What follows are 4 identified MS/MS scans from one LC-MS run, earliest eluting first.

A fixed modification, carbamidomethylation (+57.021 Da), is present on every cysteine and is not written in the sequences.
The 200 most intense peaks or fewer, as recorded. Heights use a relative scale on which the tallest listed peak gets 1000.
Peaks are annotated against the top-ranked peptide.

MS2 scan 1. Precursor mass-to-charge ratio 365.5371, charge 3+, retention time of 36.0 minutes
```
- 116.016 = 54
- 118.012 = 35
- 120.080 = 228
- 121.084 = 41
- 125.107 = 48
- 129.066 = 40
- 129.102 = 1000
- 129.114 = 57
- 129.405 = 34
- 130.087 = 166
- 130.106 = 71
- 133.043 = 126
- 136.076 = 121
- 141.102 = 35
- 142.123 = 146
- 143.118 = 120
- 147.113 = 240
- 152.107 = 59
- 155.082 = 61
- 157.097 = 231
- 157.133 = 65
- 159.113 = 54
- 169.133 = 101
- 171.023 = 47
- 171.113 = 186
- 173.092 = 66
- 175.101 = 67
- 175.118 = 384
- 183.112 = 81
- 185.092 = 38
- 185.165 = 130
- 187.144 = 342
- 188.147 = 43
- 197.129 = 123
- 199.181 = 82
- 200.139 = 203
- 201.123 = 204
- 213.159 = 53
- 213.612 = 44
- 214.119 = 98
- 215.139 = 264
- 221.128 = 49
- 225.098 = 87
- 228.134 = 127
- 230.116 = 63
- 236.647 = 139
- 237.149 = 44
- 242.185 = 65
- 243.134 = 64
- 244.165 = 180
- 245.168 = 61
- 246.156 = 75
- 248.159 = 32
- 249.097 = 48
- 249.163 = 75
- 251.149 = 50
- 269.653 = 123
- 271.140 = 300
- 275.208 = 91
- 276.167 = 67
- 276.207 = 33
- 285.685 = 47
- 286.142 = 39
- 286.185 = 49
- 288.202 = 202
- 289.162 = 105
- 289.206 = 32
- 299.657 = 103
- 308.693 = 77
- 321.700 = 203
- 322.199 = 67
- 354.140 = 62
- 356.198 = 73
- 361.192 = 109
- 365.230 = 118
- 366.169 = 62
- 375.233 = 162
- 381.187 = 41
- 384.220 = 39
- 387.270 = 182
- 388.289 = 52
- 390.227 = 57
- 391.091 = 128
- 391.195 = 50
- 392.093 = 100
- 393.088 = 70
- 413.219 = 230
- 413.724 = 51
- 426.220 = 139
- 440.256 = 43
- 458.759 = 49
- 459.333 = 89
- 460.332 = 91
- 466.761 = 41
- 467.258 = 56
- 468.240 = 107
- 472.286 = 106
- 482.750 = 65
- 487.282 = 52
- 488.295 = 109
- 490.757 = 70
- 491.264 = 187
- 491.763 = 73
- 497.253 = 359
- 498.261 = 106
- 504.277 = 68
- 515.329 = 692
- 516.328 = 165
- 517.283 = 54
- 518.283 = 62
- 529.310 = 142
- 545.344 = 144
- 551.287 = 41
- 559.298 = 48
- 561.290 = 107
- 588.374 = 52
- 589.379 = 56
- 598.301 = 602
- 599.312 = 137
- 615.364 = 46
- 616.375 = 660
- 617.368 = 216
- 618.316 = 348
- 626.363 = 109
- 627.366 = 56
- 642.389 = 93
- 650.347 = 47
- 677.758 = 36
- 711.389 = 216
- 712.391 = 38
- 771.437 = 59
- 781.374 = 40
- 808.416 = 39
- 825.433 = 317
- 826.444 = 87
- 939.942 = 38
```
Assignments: 175.118 is y1 +R, 289.162 is y2 +N, 426.220 is y3 +H, 213.612 is y3 2+, 497.253 is y4 +A, 598.301 is y5 +T, 299.657 is y5 2+, 711.389 is y6 +L, 356.198 is y6 2+, 825.433 is y7 +N, 413.219 is y7 2+, 491.264 is y9 2+ +GV, 171.113 is b2 +IG, 384.220 is b4 +VN, 482.750 is y9-NH3 2+, 143.118 is a2, 242.185 is a3, 271.140 is int GVN, 129.114 is immonium R, 413.724 is y7 2+ 13C, 491.763 is y9 2+ 13C, 498.261 is y4 13C, 712.391 is y6 13C
First choice: IGVNLTAHNR (prob. 90%)
Formula: C46H79N17O14
Explained intensity: 23%
Cleavages seen: 9 of 9
Likely co-fragmented peptide: VSHELGPSLR, 3+, precursor 365.54. Ions: 288.202 is y2, 375.233 is y3, 472.286 is y4, 529.310 is y5, 642.389 is y6, 771.437 is y7

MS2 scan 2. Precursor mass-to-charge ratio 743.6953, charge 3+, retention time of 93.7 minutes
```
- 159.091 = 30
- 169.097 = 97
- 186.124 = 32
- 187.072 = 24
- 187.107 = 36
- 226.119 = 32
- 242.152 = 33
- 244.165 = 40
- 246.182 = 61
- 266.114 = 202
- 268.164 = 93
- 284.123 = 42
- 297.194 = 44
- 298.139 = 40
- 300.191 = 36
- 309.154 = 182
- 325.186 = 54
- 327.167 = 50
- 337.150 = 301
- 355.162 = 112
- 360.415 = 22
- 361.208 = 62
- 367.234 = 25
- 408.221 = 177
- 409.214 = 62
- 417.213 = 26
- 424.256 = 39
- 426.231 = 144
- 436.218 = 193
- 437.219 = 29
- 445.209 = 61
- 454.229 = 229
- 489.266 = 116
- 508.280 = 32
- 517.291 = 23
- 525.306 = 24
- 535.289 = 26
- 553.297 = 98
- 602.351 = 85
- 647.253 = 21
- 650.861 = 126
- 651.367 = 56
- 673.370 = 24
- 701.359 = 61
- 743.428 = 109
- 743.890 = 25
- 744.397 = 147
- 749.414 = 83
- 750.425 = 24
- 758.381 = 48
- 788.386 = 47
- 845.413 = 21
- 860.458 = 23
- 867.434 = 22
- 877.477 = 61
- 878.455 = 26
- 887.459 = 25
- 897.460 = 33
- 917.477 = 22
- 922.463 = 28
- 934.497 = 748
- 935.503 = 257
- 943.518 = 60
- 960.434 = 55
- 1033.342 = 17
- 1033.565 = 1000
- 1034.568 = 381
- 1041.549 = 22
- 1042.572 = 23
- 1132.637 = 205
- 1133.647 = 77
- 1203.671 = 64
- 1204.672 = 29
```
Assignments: 701.359 is y8, 758.381 is y9 +G, 845.413 is y10 +S, 960.434 is y11 +D, 242.152 is b2 +IQ, 897.460 is b9, 159.091 is immonium W
First choice: IQALGLGEDWSVDSGPSAGGGQK (prob. 90%)
Formula: C95H149N27O35
Explained intensity: 4%
Cleavages seen: 6 of 22

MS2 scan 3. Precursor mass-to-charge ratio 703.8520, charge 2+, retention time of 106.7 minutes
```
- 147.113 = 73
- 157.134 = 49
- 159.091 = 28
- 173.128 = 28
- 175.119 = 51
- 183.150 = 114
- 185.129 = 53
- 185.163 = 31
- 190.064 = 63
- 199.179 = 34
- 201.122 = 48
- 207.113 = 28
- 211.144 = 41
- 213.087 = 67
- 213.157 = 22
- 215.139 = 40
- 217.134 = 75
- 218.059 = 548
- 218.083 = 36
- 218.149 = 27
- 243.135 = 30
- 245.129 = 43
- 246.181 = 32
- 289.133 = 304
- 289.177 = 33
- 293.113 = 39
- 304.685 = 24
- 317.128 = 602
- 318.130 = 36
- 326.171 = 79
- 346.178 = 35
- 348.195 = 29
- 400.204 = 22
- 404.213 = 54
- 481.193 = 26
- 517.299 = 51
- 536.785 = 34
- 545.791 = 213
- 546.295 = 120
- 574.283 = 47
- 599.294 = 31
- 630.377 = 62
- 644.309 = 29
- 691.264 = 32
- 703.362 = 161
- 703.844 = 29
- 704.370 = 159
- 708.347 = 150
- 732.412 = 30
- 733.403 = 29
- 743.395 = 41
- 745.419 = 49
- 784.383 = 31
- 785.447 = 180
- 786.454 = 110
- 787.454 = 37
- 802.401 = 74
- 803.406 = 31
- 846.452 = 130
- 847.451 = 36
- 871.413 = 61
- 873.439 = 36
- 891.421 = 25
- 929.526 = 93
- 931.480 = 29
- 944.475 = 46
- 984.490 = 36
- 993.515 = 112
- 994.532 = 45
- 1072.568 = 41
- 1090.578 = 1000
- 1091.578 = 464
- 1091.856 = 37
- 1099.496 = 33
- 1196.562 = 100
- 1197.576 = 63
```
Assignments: 147.113 is y1 +K, 218.149 is y2 +A, 404.213 is y4 +DA, 517.299 is y5 +L, 630.377 is y6 +L, 745.419 is y7 +D, 846.452 is y8 +T, 993.515 is y9 +F, 1090.578 is y10 +P, 545.791 is y10 2+, 218.059 is b2 +CG, 317.128 is b3 +V, 201.122 is y2-NH3, 1072.568 is y10-H2O, 536.785 is y10-H2O 2+, 190.064 is a2, 289.133 is a3, 217.134 is int PF-CO, 245.129 is int PF, 346.178 is int PFT, 574.283 is int PFTDL, 318.130 is b3 13C, 546.295 is y10 2+ 13C, 847.451 is y8 13C, 1091.578 is y10 13C
First choice: CGVPFTDLLDAAK (prob. 99%)
Formula: C62H99N15O20S
Explained intensity: 61%
Cleavages seen: 10 of 12

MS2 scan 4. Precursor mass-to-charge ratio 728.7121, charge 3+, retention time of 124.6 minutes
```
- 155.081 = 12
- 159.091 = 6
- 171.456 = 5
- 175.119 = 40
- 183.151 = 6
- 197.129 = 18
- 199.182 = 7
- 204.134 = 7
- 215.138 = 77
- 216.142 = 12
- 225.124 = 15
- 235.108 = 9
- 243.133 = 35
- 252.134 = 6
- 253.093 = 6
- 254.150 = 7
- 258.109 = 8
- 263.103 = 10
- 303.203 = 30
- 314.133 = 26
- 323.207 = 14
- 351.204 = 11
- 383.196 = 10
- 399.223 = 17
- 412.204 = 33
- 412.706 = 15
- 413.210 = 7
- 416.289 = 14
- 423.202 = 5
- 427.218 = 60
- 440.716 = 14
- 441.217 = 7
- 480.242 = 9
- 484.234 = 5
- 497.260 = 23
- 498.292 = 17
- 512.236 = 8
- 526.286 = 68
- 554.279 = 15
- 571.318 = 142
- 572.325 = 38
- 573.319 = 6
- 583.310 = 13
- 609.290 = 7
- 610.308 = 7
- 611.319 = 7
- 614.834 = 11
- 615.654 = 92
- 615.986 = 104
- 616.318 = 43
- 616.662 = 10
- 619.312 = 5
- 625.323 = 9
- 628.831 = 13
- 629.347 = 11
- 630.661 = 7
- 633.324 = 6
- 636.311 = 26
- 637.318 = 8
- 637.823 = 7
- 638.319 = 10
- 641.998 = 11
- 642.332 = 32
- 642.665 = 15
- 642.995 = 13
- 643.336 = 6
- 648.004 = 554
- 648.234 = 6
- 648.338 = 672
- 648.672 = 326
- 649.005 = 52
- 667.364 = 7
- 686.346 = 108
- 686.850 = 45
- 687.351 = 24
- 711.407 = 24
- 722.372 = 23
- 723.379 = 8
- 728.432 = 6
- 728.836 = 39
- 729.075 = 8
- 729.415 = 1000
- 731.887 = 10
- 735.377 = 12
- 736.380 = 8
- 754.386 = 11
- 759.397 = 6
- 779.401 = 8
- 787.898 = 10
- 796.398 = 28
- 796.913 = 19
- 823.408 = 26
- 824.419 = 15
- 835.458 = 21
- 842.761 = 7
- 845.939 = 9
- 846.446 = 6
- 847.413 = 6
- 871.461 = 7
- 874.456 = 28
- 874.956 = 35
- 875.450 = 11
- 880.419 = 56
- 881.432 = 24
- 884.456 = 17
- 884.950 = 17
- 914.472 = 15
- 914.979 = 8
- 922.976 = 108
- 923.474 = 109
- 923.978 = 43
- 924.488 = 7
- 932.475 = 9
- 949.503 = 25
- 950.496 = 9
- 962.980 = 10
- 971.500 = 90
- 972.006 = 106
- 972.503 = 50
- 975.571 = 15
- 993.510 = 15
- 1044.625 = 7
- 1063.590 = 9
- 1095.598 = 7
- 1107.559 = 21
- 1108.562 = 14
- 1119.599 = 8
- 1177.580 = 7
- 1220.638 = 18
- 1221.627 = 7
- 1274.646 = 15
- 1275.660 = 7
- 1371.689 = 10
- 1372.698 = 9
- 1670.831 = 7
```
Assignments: 175.119 is y1 +R, 571.318 is y5, 686.346 is y6 +D, 823.408 is y7 +H, 412.204 is y7 2+, 880.419 is y8 +G, 440.716 is y8 2+, 993.510 is y9 +L, 497.260 is y9 2+, 1107.559 is y10 +N, 554.279 is y10 2+, 1220.638 is y11 +L, 667.364 is y12 2+ +L, 731.887 is y13 2+ +E, 796.398 is y14 2+ +E, 845.939 is y15 2+ +V, 874.456 is y16 2+ +G, 922.976 is y17 2+ +P, 615.654 is y17 3+, 971.500 is y18 2+ +P, 648.004 is y18 3+, 243.133 is b2 +EL, 722.372 is b7, 787.898 is y14-NH3 2+, 914.472 is y17-NH3 2+, 962.980 is y18-NH3 2+, 225.124 is b2-H2O, 847.413 is b16-NH3 2+, 215.138 is a2, 252.134 is int PPG, 254.150 is int PGV, 351.204 is int PPGV, 480.242 is int PPGVE, 512.236 is int PGVEE, 609.290 is int PPGVEE, 216.142 is a2 13C, 412.706 is y7 2+ 13C, 413.210 is y7 2+ 13C2, 441.217 is y8 2+ 13C, 572.325 is y5 13C, 615.986 is y17 3+ 13C, 616.318 is y17 3+ 13C2, 648.338 is y18 3+ 13C, 648.672 is y18 3+ 13C2, 649.005 is y18 3+ 13C3, 687.351 is y6 13C, 723.379 is b7 13C, 846.446 is y15 2+ 13C, 874.956 is y16 2+ 13C, 875.450 is y16 2+ 13C2, 914.979 is y17-NH3 2+ 13C, 923.474 is y17 2+ 13C, 923.978 is y17 2+ 13C2, 924.488 is y17 2+ 13C3, 972.006 is y18 2+ 13C, 972.503 is y18 2+ 13C2, 1108.562 is y10 13C
First choice: ELPPGVEELLNLGHDPLADR (prob. 99%)
Formula: C96H154N26O32
Explained intensity: 62%
Cleavages seen: 15 of 19

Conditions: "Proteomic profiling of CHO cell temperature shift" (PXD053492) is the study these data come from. Source organism: Cricetulus griseus. Experimental condition: strain: CHO-K1 (monoclonal antibody producing); material: cells; medium: SFM-II; treatment: 37 °C (no shift). The digest was prepared with trypsin. Acquisition details: instrument Orbitrap Eclipse, fragmentation HCD.